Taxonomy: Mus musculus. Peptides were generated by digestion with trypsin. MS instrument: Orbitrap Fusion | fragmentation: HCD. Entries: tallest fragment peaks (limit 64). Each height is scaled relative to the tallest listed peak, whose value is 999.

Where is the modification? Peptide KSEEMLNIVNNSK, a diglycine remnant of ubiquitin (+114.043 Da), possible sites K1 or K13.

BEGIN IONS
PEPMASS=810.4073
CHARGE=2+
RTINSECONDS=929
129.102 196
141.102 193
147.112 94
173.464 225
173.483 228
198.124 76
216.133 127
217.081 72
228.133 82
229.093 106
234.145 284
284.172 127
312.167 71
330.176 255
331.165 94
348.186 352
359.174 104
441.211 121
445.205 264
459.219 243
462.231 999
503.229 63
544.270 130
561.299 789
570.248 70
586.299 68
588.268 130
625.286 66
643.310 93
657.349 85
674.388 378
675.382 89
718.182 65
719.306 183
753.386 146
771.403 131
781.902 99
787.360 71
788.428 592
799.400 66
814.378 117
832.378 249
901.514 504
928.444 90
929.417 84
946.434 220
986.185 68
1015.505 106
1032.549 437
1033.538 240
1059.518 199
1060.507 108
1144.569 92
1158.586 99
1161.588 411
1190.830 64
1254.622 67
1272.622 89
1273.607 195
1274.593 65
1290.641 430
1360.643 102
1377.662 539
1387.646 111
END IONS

The evidence from y5 at 561.299, y8 at 901.514 and y12 at 1377.662 fits K1 and not K13. The location is K1: K[+114.0429]SEEMLNIVNNSK.

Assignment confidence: confident
Fragment ions: 147.11 y1, 234.15 y2, 348.19 y3, 462.23 y4, 561.30 y5, 674.39 y6, 788.43 y7, 901.51 y8, 1032.55 y9, 1161.59 y10, 1290.64 y11, 1377.66 y12, 330.18 b2, 459.22 b3, 588.27 b4, 719.31 b5, 832.38 b6, 946.43 b7, 1059.52 b8, 1158.59 b9, 1272.62 b10, 129.10 y1-H2O, 216.13 y2-H2O, 331.17 y3-NH3, 445.21 y4-NH3, 544.27 y5-NH3, 657.35 y6-NH3, 771.40 y7-NH3, 1015.51 y9-NH3, 1144.57 y10-NH3, 1273.61 y11-NH3, 1360.64 y12-NH3, 312.17 b2-H2O, 441.21 b3-H2O, 570.25 b4-H2O, 814.38 b6-H2O, 929.42 b7-NH3, 1254.62 b10-H2O, 217.08 internal SE, 228.13 internal LN, 229.09 internal NN, 359.17 internal MLN